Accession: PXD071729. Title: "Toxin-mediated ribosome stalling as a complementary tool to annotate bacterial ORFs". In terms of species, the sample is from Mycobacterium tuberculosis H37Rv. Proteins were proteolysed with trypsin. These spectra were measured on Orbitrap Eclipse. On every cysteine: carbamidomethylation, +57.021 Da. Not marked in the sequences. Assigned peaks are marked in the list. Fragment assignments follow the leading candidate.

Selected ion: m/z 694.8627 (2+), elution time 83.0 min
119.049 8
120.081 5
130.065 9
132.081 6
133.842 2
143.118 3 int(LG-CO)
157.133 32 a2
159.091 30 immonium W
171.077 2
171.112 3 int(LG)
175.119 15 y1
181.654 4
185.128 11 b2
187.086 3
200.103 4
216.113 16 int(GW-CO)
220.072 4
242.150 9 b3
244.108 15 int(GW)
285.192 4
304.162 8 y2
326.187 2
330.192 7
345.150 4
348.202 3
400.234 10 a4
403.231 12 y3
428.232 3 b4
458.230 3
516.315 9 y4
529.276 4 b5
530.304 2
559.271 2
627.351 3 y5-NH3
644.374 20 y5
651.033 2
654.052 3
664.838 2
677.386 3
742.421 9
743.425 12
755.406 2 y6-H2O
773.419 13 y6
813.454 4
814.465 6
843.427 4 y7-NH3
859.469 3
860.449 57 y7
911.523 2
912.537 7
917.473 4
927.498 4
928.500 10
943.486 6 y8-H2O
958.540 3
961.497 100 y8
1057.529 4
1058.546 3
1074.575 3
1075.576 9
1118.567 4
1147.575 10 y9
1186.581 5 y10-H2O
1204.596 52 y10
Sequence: ALGWTSEQIVER
Est. probability: 0.99
Other possibilities: none in contention
Mods: none
Precursor error: +0.9 ppm
Backbone bonds with an ion: 10 of 11
From protein: DNA-directed RNA polymerase subunit beta (rpoB, P9WGY9)
Location: 240-251
Organism: Mycobacterium tuberculosis
Order taken from the database: A1-L2
Another precursor seems to contribute: AAGLFNAPASQLAR [z=2] - b3 200.103, y7 742.421, y8 813.454, y9 927.498, y10 1074.575